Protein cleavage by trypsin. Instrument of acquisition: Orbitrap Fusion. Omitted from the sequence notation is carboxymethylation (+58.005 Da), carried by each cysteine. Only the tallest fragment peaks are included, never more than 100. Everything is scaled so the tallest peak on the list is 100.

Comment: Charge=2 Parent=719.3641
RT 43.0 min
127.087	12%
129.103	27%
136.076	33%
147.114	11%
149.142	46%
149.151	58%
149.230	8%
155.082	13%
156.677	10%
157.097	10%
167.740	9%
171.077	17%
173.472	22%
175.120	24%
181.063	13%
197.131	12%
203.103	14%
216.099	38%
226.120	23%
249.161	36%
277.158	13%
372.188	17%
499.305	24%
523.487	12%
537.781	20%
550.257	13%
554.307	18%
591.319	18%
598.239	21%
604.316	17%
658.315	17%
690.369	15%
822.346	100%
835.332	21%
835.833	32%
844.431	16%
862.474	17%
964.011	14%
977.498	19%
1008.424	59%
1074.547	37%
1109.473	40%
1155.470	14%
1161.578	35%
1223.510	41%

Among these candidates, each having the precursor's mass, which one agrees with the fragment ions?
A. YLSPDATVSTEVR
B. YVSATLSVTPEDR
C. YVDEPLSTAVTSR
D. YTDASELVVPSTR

A = YLSPDATVSTEVR. Matches (b and y ions) = 9 for A, 1 for B, 1 for C and 1 for D.

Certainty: 0.99
Fragment assignments: 136.076 -> imm(Y), 175.120 -> y1, 249.161 -> a2, 277.158 -> b2, 537.781 -> y10^2, 591.319 -> y5, 690.369 -> y6, 862.474 -> y8, 977.498 -> y9, 1074.547 -> y10, 1161.578 -> y11